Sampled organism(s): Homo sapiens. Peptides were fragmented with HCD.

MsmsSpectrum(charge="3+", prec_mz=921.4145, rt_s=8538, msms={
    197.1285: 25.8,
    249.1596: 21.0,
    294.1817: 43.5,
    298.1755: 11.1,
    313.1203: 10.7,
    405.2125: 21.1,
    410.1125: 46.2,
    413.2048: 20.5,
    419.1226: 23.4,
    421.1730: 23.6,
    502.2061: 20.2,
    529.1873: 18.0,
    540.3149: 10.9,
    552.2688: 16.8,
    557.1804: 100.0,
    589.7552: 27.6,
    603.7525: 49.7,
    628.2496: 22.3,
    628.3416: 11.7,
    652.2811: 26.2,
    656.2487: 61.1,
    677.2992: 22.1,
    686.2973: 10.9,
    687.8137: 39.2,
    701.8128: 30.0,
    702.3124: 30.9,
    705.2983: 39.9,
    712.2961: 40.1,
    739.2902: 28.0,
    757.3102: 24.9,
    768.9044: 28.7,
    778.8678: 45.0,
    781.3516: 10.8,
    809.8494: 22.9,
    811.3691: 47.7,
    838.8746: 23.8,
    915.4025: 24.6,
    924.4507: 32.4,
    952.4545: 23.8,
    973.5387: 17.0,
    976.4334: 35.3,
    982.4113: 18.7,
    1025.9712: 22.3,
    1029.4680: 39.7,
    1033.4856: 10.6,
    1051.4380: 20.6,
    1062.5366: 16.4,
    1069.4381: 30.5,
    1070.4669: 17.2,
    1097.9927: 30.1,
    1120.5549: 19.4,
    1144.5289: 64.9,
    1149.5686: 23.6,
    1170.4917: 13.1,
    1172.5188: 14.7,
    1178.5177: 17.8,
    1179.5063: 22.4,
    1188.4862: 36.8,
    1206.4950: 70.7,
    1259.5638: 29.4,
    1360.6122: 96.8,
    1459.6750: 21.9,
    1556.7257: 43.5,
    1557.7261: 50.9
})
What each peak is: 197.13 internal PV; 294.18 y2+; 298.18 internal PVT; 405.21 y3-H2O+; 413.20 internal PVTD; 419.12 internal C[Carbamidomethyl]EE; 421.17 b4+; 552.27 y4+; 603.75 b11++; 652.28 b12++; 701.81 b13++; 702.31 b13++ isotope; 705.30 b6+; 712.30 y5+; 778.87 y13++; 809.85 b15++; 811.37 y6+; 915.40 prec-H2O+++; 924.45 y7+; 976.43 b18++; 982.41 b9+; 1025.97 b19++; 1029.47 y18++; 1051.44 b10-H2O+; 1069.44 b10+; 1097.99 y19++; 1144.53 y9+; 1170.49 b21++; 1188.49 b11-H2O+; 1206.50 b11+; 1259.56 y10+; 1360.61 y11+; 1459.68 y12+; 1556.73 y13+; 1557.73 y13+ isotope
What it could be:
- TGFDFHGGYSHPVTDGYIVC[Carbamidomethyl]EEFK | very strong
Error: +3.5 ppm | Share of listed intensity explained: 62% | Bonds covered: 16 of 23 | From protein: DNA repair protein complementing XP-C cells (XPC, Q01831) | Location: 795-818 | Residues the ladder does not order: T1-D4, G7-Y9, G16-Y17, F23-K24